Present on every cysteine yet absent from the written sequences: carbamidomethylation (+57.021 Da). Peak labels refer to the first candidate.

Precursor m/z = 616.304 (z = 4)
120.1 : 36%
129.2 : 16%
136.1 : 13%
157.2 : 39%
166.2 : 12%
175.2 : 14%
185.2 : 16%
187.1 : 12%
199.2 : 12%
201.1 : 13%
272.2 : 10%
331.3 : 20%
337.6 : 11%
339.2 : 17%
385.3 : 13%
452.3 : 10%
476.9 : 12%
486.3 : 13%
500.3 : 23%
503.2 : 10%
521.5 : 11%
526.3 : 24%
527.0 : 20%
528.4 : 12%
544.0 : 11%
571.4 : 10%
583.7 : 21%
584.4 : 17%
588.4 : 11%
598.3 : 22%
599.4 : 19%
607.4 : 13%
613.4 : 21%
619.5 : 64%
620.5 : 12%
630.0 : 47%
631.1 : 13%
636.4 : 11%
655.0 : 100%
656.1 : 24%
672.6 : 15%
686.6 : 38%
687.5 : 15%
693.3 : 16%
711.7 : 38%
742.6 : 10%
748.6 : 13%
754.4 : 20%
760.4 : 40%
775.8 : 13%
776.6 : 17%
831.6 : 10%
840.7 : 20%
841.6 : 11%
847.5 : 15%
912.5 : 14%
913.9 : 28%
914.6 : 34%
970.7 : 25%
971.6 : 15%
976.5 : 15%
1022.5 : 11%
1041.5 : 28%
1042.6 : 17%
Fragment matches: imm(F) at 120.1, imm(Y) at 136.1, a2 at 157.2, y2^2 at 166.2, y1 at 175.2, b2 at 185.2, b3 at 272.2, y2 at 331.3, y7^2 at 476.9, b9^2 at 521.5, y8^2 at 526.3, b11^2 at 613.4, y10^2 at 619.5, b6 at 636.4, y11^2 at 655.0, y12^2 at 711.7, y19^3 at 760.4, y13^2 at 775.8, y14^2 at 840.7, b8 at 912.5, y15^2 at 913.9, y16^2 at 970.7, b9 at 1041.5, b9 isotope at 1042.6
Possible identities:
- ALSNHLFEELAADVYDEVDRR	very high
PTMs: none; Molecular formula: C107H164N30O37; Theoretical neutral mass: 2461.1874 Da; Bond coverage: 13 of 20; From protein: Arf-GAP domain-containing protein (A0A913WTF6); Protein positions: 278-298; Residues the ladder does not order: A1-L2, N4-H5, A12-D13, Y15-D19

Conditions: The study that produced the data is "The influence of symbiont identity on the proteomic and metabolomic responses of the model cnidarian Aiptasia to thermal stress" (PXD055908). The sample was obtained from Exaiptasia diaphana. Sample details: material: host tissue fraction (symbionts removed). The peptides come from proteins digested with trypsin. These are HCD spectra acquired on Orbitrap Fusion Lumos. The fragment scans are low resolution (about ±0.5 m/z).